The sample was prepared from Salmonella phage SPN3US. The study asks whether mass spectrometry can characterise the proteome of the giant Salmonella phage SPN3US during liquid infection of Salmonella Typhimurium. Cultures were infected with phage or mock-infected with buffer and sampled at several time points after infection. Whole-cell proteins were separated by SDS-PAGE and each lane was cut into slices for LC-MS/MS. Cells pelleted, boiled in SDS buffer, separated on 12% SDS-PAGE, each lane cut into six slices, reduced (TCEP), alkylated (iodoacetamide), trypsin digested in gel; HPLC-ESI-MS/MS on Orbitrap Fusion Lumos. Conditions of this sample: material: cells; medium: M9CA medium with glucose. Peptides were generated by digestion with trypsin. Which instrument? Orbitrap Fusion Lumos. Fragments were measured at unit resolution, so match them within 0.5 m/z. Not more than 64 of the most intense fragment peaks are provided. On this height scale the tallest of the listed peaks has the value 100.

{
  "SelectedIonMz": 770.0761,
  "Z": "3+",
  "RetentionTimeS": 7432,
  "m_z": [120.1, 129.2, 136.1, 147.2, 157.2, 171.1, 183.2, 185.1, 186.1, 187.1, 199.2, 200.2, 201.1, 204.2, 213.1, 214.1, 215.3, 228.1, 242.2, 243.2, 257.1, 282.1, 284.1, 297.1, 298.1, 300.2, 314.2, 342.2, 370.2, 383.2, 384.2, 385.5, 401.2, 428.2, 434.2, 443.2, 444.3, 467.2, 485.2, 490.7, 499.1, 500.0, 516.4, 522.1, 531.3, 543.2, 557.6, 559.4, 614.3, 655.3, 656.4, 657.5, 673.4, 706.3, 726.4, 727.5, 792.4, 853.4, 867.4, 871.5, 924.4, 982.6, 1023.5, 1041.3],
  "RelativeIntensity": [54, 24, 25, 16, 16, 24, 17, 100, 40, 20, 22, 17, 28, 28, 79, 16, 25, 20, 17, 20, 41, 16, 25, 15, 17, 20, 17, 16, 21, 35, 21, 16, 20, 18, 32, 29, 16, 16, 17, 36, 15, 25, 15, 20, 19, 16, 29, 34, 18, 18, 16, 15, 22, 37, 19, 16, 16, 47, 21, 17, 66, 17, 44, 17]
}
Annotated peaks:
| m/z | ion |
|---|---|
| 147.2 | y1 |
| 213.1 | b2 |
| 300.2 | b3 |
| 726.4 | b7 |
| 485.2 | b9^2 |
| 129.2 | y1-H2O |
| 282.1 | b3-H2O |
| 185.1 | a2 |
| 120.1 | imm F |
Putative peptide: VLSLAELKDKLDEM[+15.9949]EGVQFK
Chance of being right: 90%
Modifications: oxidation on M14; Monoisotopic mass: 2307.2032 Da; Precursor error: +1.4 ppm; Share of listed intensity explained: 21%; Cleavages seen: 5 of 19; Precursor neutral mass: 2307.206 Da